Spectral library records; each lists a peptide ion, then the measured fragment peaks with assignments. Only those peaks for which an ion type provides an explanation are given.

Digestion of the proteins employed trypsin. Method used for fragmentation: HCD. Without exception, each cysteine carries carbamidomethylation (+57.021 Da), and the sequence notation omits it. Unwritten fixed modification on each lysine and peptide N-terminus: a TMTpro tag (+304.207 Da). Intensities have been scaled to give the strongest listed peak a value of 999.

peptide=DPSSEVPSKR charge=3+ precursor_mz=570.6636
102.055 101 [E immonium]
112.087 117 [R-NH3 immonium]
158.093 136 [y1-NH3]
175.119 682 [y1]
305.215 170 [whole tag]
387.744 60 [y4-NH3++]
396.257 76 [y4++]
401.167 125 [internal-PSSE]
420.242 928 [b1]
445.791 337 [y5++]
500.237 65 [internal-PSSEV]
604.327 65 [b3]
636.866 58 [y9-H2O++]
645.871 999 [y9++]
673.348 63 [b4-H2O]
691.356 84 [b4]
774.480 221 [y4-NH3]
791.506 251 [y4]
792.406 61 [a5]
820.401 316 [b5]
890.576 65 [y5]
919.462 96 [b6]
1290.737 153 [y9]
Chance of being right: 0.99